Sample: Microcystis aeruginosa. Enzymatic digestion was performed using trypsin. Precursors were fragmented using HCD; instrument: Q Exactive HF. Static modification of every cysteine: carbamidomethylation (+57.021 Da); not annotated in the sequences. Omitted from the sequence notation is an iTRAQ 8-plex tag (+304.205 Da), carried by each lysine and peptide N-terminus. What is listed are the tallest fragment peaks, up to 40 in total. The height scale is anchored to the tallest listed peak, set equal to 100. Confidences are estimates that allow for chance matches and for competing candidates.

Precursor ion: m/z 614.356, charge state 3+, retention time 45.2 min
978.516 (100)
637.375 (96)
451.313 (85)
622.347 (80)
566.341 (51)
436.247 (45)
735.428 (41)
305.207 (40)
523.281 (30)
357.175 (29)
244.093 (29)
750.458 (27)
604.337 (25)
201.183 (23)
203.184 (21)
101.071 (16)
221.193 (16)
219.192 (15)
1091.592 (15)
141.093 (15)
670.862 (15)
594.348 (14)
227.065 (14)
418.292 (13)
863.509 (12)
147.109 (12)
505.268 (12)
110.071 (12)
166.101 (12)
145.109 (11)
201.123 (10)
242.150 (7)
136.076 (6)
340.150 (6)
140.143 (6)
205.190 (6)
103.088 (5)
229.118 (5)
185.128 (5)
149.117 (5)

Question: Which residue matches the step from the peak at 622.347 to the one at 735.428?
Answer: The residue matching the gap of 113.081 is leucine or isoleucine (L/I), residue mass 113.084.

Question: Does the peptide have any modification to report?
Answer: The answer is no.

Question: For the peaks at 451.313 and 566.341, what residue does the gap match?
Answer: Taking the difference yields 115.028, in agreement with aspartate (D), residue mass 115.027.

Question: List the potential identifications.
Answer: MSVLQDLIADK (confidence 99%)

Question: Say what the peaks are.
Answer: b6 978.516, y3 637.375, y1 451.313, b3 622.347, y2 566.341, b1 436.247, b4 735.428, whole tag 305.207, b2 523.281, internal-LQD 357.175, y4 750.458, b3-H2O 604.337, imm(Q) 101.071, b7 1091.592, a3 594.348, b2-H2O 505.268, internal-DL-CO 201.123, internal-DL 229.118, internal-IA 185.128

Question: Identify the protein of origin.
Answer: Photosystem II extrinsic protein (psbQ, B0JWU3), residues 55 to 65.

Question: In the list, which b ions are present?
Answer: b1, b2, b3, b4, b6 and b7.

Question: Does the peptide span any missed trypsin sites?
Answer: None present.